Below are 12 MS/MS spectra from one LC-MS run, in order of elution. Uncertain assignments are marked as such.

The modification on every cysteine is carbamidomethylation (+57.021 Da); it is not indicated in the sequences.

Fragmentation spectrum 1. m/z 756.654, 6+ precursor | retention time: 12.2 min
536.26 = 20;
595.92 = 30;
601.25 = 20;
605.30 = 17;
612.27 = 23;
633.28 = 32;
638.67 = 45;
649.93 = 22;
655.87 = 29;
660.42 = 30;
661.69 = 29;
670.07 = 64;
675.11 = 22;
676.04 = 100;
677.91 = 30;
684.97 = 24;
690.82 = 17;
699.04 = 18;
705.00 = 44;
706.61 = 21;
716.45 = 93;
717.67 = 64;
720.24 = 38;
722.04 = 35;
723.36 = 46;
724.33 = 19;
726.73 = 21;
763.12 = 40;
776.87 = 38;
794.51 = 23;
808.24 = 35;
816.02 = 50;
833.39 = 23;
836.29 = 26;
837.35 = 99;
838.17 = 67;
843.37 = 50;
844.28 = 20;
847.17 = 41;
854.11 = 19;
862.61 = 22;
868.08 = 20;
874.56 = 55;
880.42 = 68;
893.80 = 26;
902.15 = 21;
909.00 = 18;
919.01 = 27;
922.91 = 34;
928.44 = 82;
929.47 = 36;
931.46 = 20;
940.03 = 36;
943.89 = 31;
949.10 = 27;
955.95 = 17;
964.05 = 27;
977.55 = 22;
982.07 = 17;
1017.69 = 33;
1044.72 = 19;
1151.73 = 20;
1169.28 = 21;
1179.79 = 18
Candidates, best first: unknown

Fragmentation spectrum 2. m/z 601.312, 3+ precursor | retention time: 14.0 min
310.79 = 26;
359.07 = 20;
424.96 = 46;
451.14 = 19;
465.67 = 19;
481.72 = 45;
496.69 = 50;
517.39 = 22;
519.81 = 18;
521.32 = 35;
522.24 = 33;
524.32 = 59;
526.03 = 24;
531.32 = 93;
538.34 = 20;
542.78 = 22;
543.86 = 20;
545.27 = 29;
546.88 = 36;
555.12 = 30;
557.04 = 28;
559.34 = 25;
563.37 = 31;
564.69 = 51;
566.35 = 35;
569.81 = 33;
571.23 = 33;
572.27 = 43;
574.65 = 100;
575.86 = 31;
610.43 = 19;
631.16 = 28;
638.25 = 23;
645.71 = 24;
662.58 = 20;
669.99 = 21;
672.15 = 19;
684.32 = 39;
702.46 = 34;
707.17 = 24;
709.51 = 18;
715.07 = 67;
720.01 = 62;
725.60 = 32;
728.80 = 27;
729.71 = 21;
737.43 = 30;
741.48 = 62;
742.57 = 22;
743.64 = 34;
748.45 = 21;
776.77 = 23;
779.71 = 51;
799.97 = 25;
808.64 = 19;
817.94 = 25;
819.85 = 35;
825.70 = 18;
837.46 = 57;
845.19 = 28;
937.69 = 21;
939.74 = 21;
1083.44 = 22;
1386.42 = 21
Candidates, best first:
1. KDGT[Dehydrated]HVVENVDATHIGK - 45%
2. KDGTHVVE[Dehydrated]NVDATHIGK - 25%
3. KD[Dehydrated]GTHVVENVDATHIGK - 10%
Organism: Homo sapiens
What each peak is for the leading candidate:
ion	m/z
b6++	310.79
b8++	424.96
b9++	481.72
b5	521.32
b10++	531.32
y5-NH3	538.34
y5	555.12
y7	741.48
y7 iso1	742.57
b14++	743.64
y15++	779.71
b15++	799.97
y16++	837.46
y10	1083.44

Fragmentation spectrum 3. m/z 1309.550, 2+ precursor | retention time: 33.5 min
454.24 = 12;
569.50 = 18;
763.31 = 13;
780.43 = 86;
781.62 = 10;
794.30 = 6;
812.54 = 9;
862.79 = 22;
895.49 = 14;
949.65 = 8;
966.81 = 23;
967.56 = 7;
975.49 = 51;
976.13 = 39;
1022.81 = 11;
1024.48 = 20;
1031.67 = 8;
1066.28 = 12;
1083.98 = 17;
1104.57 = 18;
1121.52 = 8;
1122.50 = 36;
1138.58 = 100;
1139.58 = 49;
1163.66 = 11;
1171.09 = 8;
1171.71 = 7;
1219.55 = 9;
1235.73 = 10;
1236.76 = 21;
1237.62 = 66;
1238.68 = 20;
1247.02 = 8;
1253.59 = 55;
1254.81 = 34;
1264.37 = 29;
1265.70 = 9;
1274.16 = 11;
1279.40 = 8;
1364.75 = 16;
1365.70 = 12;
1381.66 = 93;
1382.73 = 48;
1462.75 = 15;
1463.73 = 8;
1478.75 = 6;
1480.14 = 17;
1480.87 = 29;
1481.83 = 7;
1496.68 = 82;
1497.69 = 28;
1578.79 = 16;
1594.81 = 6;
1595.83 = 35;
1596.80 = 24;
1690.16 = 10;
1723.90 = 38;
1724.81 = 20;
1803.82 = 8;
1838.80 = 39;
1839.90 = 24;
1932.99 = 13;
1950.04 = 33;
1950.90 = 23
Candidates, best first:
1. [Formyl]-TYCSEPEKVDKDNEDFQESNR - 85%
Formula: C107H160N30O45S
Organism: Homo sapiens
Residues the ladder does not order: T1-Y2, C3-E5, P6-E7, E14-D15, F16-R21
What each peak is:
ion	m/z
y6	780.43
y6 iso1	781.62
y14++ or b14++	862.79
y7 or b7	895.49
y16++	975.49
y8	1024.48
b9-H2O	1104.57
y9-NH3	1121.52
b9	1122.50
y9	1138.58
y9 iso1	1139.58
y19++	1163.66
b10-H2O	1219.55
b10	1237.62
b10 iso1	1238.68
y10	1253.59
y11-NH3	1364.75
b11	1365.70
y11	1381.66
y11 iso1	1382.73
b12-H2O	1462.75
y12-H2O	1478.75
y12	1496.68
y12 iso1	1497.69
y13-NH3	1578.79
b13	1594.81
y13	1595.83
y13 iso1	1596.80
y14	1723.90
y14 iso1	1724.81
b15	1838.80
b15 iso1	1839.90
y16-NH3	1932.99
y16	1950.04
y16 iso1	1950.90

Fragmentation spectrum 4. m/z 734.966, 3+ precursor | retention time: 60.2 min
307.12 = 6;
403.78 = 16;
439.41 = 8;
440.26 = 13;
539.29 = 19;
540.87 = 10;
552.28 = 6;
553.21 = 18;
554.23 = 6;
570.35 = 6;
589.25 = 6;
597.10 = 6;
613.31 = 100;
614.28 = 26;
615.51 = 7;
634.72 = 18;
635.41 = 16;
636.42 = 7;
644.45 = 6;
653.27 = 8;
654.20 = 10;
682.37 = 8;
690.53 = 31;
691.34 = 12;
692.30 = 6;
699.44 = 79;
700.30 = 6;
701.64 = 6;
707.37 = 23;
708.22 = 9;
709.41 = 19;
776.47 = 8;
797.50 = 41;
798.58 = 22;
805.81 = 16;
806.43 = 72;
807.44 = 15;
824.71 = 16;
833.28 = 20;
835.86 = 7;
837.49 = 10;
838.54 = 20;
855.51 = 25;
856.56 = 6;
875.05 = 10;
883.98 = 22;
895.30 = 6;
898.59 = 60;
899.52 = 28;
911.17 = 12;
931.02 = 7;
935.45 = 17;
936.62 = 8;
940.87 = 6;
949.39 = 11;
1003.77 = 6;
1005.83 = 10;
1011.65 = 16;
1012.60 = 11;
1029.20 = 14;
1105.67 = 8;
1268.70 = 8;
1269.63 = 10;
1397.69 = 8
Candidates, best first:
1. MHSM[Oxidation]N[Ammonia-loss]GFMYGNQPGLTMCK - 30%
2. MHSMN[Ammonia-loss]GFM[Oxidation]YGNQPGLTMCK - 25%
3. M[Oxidation]HSMN[Ammonia-loss]GFMYGNQPGLTMCK - 15%
What each peak is for the leading candidate:
ion	m/z
y2	307.12
y7++	403.78
y4	539.29
b9-H2O++	540.87
y10++	553.21
y11++	634.72
b12-H2O++	690.53
b12++	699.44
y6	709.41
y7	806.43
y7 iso1	807.44
b15++	833.28
b8	935.45
b8 iso1	936.62
b18++	1029.20
y10	1105.67
y11	1268.70
b11	1269.63
b12	1397.69

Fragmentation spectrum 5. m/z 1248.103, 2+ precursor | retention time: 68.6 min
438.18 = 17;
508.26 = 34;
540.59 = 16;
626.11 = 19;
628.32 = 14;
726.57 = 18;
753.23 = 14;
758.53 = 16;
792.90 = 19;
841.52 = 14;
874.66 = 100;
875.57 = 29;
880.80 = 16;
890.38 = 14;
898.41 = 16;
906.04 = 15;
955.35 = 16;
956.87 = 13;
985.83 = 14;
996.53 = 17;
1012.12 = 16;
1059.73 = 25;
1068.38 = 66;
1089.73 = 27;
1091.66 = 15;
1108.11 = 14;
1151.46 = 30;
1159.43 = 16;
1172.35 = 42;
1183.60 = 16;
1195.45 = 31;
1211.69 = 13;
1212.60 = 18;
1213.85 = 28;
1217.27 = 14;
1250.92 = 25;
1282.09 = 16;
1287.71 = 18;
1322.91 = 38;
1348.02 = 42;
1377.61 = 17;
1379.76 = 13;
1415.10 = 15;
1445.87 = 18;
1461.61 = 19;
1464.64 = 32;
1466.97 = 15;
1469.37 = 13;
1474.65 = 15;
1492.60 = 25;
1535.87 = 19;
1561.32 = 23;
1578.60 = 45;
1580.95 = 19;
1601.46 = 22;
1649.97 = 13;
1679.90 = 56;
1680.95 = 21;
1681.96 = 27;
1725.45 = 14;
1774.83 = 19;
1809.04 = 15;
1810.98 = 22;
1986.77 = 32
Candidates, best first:
1. IMDYYETNSQCSKPGIVFITK selected as M+1 - 99%
Formula: C111H172N26O35S2
Organism: Homo sapiens
Residues the ladder does not order: I1-D3, Q10-C11, P14-G15, I16-V17, F18-K21
What each peak is:
ion	m/z
y4	508.26
y8	874.66
y8 iso1	875.57
b7-H2O	898.41
y18++	1068.38
y10	1089.73
y12	1377.61
y13	1464.64
b12-H2O	1474.65
b12	1492.60
y14	1578.60
y15	1679.90
y15 iso1	1680.95
b15	1774.83
y16	1809.04
b17	1986.77

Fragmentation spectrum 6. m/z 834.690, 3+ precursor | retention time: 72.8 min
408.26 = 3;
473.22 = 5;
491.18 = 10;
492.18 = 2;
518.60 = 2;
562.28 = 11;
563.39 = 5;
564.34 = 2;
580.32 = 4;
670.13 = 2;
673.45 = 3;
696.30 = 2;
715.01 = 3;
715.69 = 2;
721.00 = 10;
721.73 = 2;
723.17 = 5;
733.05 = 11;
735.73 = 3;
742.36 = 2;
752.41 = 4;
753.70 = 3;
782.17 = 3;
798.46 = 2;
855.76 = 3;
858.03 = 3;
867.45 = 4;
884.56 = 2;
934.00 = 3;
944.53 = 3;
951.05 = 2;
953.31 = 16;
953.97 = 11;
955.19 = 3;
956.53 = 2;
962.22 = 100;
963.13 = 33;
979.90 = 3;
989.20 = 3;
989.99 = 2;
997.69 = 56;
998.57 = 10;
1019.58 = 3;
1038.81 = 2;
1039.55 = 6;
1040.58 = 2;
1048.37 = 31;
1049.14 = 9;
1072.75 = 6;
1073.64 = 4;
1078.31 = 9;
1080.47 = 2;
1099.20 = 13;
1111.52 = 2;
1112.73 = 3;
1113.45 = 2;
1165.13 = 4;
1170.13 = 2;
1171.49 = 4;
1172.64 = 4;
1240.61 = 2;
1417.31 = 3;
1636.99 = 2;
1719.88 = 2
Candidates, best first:
1. [Formyl]-MFTTAPDQVDKEDEDFQESNK - 85%
Formula: C105H156N26O43S
Organism: Homo sapiens
Residues the ladder does not order: M1-F2, P6-V9, D10-K11, D13-E14, F16-E18, S19-K21
What each peak is:
ion	m/z
b3	408.26
b4-H2O	491.18
b4-H2O iso1	492.18
b5-H2O	562.28
b5-H2O iso1	563.39
b5	580.32
b12++	696.30
y19+++	733.05
y12++	742.36
y6	752.41
y7	867.45
y16-H2O++ or y16-NH3++	953.31
y16++	962.22
y17++	997.69
b9	1019.58
y18++	1048.37
b18++	1078.31
y9	1111.52
y10	1240.61

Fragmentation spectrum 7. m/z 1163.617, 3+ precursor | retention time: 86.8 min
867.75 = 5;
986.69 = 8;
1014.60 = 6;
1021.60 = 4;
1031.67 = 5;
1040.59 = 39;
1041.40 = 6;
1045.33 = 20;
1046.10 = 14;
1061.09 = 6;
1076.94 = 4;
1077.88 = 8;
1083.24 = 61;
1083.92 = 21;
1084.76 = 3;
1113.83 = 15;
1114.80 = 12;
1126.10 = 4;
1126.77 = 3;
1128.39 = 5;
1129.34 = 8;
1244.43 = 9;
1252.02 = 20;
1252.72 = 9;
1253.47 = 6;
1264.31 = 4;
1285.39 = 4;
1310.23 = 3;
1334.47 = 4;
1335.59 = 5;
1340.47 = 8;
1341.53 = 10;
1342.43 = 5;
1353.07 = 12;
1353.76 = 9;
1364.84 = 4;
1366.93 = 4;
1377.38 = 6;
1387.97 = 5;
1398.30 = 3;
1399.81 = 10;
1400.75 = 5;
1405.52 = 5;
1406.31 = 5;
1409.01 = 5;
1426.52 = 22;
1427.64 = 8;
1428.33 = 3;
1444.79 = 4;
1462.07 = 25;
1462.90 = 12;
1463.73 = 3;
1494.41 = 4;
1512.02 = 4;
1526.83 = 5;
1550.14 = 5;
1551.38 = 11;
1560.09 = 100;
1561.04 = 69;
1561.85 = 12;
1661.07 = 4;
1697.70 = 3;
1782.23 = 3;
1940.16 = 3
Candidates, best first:
1. LKKPVAFSDYIHPVCLPDRETAASLLQ[Deamidated]AGYK - 20%
2. LKKPVAFSDYIHPVCLPDRETAASLLQAGYK selected as M+1 - 10%
What each peak is for the leading candidate:
ion	m/z
b9	986.69
y28+++	1040.59
y19++	1045.33
y29+++	1083.24
y20++	1113.83
y22++	1252.02
y12	1252.72
y24++	1353.07
b12	1399.81
b12 iso1	1400.75
b25++	1405.52
y25++	1426.52
b26++ or y26++	1462.07
y27++	1512.02
y28-H2O++	1551.38
y28++	1560.09

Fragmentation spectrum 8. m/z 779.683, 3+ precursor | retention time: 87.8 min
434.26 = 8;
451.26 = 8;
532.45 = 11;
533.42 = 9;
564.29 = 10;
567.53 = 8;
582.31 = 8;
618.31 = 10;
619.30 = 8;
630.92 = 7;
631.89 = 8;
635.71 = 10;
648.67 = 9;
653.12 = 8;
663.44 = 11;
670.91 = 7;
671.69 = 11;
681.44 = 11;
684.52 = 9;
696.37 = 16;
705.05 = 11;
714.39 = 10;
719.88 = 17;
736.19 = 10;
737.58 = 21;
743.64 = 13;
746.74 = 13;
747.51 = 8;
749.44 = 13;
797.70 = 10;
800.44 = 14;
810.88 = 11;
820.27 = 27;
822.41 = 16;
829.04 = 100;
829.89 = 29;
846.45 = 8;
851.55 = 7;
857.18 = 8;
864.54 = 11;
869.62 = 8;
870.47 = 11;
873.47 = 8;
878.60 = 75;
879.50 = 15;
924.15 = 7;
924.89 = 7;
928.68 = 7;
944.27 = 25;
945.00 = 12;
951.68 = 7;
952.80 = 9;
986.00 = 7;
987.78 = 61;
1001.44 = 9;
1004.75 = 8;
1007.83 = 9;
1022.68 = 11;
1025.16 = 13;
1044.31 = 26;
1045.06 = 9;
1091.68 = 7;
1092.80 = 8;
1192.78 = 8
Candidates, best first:
1. SYLSMVGSCCTS[Dehydrated]ASPTVCFLK - 40%
2. SYLSMVGSCCT[Dehydrated]SASPTVCFLK - 30%
3. SYLSMVGSCCTSAS[Dehydrated]PTVCFLK - 5%
4. SYLSMVGS[Dehydrated]CCTSASPTVCFLK - 5%
Organism: Homo sapiens
What each peak is for the leading candidate:
ion	m/z
b4	451.26
b5-H2O or b10-H2O++	564.29
y4	567.53
b5	582.31
b6-H2O	663.44
b6	681.44
b14++	737.58
y6-H2O	749.44
y14++	800.44
y15++	829.04
y7-H2O	846.45
y7	864.54
y16-H2O++	869.62
y16++	878.60
y17++	944.27
y8	951.68
y18++	987.78
y9	1022.68
y19++	1044.31
y10	1091.68
y11	1192.78

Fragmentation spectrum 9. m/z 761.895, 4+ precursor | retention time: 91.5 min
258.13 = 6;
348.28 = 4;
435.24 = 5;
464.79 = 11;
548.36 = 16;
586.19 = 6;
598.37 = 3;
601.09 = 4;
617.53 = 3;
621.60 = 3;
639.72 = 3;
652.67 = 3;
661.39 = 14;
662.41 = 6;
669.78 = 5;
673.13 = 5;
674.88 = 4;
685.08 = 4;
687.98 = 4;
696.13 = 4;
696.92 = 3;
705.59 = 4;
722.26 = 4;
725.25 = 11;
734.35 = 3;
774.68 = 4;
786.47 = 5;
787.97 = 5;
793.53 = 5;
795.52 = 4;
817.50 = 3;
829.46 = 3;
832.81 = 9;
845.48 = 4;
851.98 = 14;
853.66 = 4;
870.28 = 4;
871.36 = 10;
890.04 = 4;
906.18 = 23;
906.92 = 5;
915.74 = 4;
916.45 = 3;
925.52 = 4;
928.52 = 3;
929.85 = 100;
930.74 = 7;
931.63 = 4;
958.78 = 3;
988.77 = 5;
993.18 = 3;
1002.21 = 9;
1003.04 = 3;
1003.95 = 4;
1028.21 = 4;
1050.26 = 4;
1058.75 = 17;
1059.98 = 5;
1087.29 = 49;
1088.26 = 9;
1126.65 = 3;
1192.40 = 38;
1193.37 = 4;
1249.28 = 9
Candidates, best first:
1. AWAYYSAVNPEKDIHSGLIGPLLICQK selected as M+1 - 65%
2. AWAYYSAVN[Deamidated]PEKDIHSGLIGPLLICQK - 20%
What each peak is for the leading candidate:
ion	m/z
y3	435.24
y8++	464.79
y4	548.36
y5	661.39
y5 iso1	662.41
b20+++	725.25
y15++ or b23+++	832.81
y7	871.36
y24+++	906.18
y8	928.52
y25+++	929.85
b18++	1002.21
b19++	1058.75
b20++	1087.29
b22++	1192.40

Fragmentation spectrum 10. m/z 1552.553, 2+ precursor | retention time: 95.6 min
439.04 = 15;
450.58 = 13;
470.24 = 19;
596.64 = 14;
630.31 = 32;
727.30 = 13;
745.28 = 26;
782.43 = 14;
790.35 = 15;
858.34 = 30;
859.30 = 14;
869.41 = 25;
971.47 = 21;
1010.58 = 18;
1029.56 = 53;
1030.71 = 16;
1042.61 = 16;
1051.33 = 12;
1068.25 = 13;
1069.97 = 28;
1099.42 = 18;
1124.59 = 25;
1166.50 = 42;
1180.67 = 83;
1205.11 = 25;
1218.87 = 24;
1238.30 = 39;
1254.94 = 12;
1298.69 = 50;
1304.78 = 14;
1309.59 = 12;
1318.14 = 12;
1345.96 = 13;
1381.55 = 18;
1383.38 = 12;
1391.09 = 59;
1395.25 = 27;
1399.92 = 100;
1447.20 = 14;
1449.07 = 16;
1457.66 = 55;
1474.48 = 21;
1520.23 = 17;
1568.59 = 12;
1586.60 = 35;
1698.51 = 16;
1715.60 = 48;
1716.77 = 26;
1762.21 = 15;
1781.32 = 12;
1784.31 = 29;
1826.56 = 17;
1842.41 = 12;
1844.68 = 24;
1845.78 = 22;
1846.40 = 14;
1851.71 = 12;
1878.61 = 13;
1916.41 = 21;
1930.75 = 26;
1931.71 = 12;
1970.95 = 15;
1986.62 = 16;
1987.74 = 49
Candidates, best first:
1. [Formyl]-YDYCDILECEEECMHCSGENYDGK - 85%
Formula: C125H178N32O51S5
Organism: Homo sapiens
Residues the ladder does not order: Y1-D2, E8-C9, C13-M14, G18-E19, N20-K24
What each peak is:
ion	m/z
b3	470.24
b4	630.31
b5-H2O	727.30
b5	745.28
y7	782.43
b6	858.34
b6 iso1	859.30
y8	869.41
b7	971.47
y9	1029.56
y9 iso1	1030.71
y10	1166.50
y19++	1180.67
y20++	1238.30
b19++	1254.94
y21++	1318.14
y22++	1399.92
y12	1457.66
y13-H2O	1568.59
y13	1586.60
y14	1715.60
y14 iso1	1716.77
y15	1844.68
y15 iso1	1845.78
y16-NH3	1987.74

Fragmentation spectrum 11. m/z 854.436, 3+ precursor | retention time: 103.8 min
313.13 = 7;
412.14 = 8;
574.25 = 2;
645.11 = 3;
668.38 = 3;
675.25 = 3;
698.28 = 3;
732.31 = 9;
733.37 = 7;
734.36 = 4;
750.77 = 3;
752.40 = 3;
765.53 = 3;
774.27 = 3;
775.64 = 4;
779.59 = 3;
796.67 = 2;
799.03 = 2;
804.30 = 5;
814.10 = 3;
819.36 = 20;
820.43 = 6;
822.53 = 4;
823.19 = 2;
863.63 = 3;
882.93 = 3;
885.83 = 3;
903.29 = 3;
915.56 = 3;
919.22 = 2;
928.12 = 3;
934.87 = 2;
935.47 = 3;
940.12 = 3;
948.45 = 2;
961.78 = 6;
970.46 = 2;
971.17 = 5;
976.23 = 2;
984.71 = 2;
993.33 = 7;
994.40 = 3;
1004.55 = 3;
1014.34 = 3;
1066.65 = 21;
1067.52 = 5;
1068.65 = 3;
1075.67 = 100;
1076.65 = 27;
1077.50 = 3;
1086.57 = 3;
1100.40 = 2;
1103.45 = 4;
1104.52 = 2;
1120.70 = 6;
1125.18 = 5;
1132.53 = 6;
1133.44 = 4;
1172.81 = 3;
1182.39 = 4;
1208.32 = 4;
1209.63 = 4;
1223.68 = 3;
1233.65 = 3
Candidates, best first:
1. AQLVPLPPSTYVEFTVSGTD[Dehydrated]CVAK - 35%
What each peak is:
ion	m/z
b3	313.13
b4	412.14
y5	574.25
y6	675.25
y7	732.31
y8	819.36
y8 iso1	820.43
y18++	970.46
b10	1004.55
y20-H2O++	1066.65
y20++	1075.67
y21++	1125.18

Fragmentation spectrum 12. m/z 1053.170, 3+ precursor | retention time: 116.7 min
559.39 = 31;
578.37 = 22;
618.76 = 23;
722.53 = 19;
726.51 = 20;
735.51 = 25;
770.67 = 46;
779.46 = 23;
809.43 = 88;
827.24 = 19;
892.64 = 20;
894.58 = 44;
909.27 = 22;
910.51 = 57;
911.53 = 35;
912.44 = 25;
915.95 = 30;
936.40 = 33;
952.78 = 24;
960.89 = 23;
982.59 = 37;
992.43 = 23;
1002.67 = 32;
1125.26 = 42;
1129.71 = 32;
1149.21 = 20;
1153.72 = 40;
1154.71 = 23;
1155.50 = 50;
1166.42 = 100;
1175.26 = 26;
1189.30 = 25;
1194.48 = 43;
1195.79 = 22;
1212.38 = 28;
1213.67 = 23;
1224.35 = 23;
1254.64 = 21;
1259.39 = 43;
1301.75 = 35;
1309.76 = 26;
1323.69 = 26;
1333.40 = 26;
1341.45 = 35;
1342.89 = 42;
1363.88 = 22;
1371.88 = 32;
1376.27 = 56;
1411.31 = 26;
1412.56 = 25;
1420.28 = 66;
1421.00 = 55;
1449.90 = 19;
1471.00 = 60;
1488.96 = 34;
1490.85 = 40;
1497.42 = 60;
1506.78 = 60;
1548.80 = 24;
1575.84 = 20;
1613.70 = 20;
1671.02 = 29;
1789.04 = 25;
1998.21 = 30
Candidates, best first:
1. KDPEGLFLQDN[Deamidated]IVAEFSVDETGQM[Oxidation]SATAK - 35%
2. KDPEGLFLQ[Deamidated]DNIVAEFSVDETGQM[Oxidation]SATAK - 10%
3. KDPEGLFLQDNIVAEFSVDETGQ[Deamidated]M[Oxidation]SATAK - 5%
What each peak is for the leading candidate:
ion	m/z
y14-H2O++ or y7-NH3	735.51
y8	809.43
b15-H2O++	827.24
b16++	909.27
y9	910.51
y9 iso1	911.53
b18++	1002.67
y21++	1129.71
b21++	1175.26
y13-NH3	1323.69
b24++	1341.45
b12	1371.88
b26-H2O++	1411.31
b26++	1420.28
b27++ or b13	1471.00
b28-H2O++	1497.42
b15	1671.02

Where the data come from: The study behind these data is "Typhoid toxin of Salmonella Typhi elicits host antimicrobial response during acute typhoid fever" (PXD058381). The material is from Homo sapiens. Plasma proteomics of human participants challenged with wild-type toxigenic or toxin-negative Salmonella Typhi, compared with uninfected baseline samples. The study asks which host proteins are released in response to typhoid toxin during bacteraemia. Plasma immunodepleted of 14 abundant proteins (MARS-14), acetone precipitated, S-Trap trypsin digestion; nanoLC (125 min gradient, C18) on Orbitrap Elite, label-free quantification with MaxQuant. Digestion of the proteins employed trypsin. Fragmentation: CID; instrument: LTQ Orbitrap Elite. Expect fragment mass errors of up to 0.5 m/z.